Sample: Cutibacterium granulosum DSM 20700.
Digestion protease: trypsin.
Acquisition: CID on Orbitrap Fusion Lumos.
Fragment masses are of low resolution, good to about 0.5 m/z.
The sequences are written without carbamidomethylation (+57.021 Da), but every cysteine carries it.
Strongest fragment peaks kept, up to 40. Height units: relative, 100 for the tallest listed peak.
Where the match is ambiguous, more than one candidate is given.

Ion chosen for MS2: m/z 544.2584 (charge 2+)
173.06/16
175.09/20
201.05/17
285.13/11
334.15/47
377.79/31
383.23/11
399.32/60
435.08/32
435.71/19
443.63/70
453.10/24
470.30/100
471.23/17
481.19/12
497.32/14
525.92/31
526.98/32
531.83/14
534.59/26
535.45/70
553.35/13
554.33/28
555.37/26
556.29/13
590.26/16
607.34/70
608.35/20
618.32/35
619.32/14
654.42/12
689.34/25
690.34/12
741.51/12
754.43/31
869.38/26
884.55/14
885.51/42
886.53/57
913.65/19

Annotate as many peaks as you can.
y1+ = 175.09, y3+ = 399.32, y4+ = 470.30, y5+ = 607.34, y6+ = 754.43, y6++ = 377.79, y7+ = 869.38, b3+ = 334.15, b4+ = 481.19, b5+ = 618.32, b6+ = 689.34, b2-H2O+ = 201.05, y5-NH3+ or a5+ = 590.26, p-H2O++ = 535.45, y4+ iso1 = 471.23, y5+ iso1 = 608.35, b5+ iso1 = 619.32, b6+ iso1 = 690.34

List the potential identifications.
FADFHASHR
Certainty: secure
Alternative assignments: -

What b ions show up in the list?
b3, b4, b5 and b6.